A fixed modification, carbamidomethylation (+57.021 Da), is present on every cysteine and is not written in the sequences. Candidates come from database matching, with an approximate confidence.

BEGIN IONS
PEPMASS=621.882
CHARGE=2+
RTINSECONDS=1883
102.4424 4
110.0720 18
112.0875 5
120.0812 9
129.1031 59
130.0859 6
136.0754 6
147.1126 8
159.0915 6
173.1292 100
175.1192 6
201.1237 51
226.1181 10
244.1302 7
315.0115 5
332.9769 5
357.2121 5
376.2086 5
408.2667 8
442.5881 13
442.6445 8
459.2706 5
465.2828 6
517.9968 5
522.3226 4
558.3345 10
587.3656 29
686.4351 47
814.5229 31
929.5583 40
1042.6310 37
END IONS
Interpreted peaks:
m/z 147.1126: y1 +K
m/z 587.3656: y5
m/z 686.4351: y6 +V
m/z 814.5229: y7 +K
m/z 929.5583: y8 +D
m/z 465.2828: y8^2
m/z 1042.6310: y9 +I
m/z 201.1237: b2 +SI
m/z 129.1031: y1-H2O
m/z 130.0859: y1-NH3
m/z 173.1292: a2
m/z 244.1302: int DK
m/z 357.2121: int IDK
m/z 112.0875: immonium R-NH3
Candidate sequences:
1. SIIDKVNAVRK [firm]
Chemical formula: C54H99N17O16
Calculated monoisotopic mass: 1241.7456 Da
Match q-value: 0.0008
Measured neutral mass: 1241.749 Da
Order not shown by the fragments: S1-I2, N7-R10

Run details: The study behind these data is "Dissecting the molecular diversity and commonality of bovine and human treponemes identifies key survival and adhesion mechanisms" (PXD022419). Recorded for this sample: material: cell pellet. Enzyme used for proteolysis: trypsin. The peptides were measured on Q Exactive.